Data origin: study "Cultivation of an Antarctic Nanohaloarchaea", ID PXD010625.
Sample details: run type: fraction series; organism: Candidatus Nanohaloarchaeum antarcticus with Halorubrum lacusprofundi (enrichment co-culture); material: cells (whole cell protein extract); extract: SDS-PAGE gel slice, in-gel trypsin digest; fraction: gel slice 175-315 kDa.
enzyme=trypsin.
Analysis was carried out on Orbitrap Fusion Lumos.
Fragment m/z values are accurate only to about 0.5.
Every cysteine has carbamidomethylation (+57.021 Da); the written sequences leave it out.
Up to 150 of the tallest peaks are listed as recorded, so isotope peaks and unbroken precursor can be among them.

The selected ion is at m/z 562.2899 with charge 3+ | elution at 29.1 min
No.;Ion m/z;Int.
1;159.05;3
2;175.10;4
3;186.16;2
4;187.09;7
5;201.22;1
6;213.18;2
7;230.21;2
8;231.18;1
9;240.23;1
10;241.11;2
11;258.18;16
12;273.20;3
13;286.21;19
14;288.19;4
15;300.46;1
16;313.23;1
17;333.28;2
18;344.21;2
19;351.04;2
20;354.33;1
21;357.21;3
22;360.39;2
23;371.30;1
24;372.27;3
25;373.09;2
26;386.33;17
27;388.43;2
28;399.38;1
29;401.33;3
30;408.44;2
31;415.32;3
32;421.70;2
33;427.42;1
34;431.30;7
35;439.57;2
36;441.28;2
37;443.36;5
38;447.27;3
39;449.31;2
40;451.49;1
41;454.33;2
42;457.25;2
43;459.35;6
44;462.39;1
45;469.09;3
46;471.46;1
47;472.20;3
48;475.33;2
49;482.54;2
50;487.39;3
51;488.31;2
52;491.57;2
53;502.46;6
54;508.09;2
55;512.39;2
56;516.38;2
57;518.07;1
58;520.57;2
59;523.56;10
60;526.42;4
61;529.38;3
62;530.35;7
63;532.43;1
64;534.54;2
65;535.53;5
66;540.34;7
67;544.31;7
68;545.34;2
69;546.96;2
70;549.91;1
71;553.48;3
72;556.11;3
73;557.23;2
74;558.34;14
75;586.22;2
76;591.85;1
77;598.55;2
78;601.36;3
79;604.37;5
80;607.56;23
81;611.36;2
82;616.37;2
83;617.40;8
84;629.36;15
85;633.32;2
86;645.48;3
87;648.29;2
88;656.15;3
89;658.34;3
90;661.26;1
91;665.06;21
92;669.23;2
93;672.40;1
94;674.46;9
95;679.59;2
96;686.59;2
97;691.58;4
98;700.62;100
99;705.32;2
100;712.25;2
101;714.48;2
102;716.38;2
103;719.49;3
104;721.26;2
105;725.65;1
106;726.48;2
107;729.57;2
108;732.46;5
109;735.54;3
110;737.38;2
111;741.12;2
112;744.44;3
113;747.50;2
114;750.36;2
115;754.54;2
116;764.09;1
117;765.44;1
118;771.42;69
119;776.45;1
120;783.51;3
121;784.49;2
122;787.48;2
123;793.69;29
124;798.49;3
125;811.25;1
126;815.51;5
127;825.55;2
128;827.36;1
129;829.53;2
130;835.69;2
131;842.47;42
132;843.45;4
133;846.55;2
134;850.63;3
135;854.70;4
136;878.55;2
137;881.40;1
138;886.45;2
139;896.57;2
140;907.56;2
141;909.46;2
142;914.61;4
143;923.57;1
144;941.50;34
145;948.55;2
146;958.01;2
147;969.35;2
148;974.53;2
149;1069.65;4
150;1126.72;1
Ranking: {"VWADSGKVAPGWANAR": "secure, 99%"}
Formula: C76H113N23O21; Theoretical neutral mass: 1683.8481 Da; Error: -0.2 ppm; Explained intensity: 55%; Observed mass: 1683.848 Da
Labelled peaks:
  159.05 imm W
  175.10 y1
  258.18 a2
  286.21 b2
  357.21 b3
  386.33 y7 2+
  431.30 y4
  472.20 b4
  607.56 y12 2+
  617.40 y5
  665.06 y13 2+
  674.46 y6
  700.62 y14 2+
  744.44 b7
  771.42 y7
  793.69 y15 2+
  842.47 y8
  914.61 b9
  941.50 y9
  1069.65 y10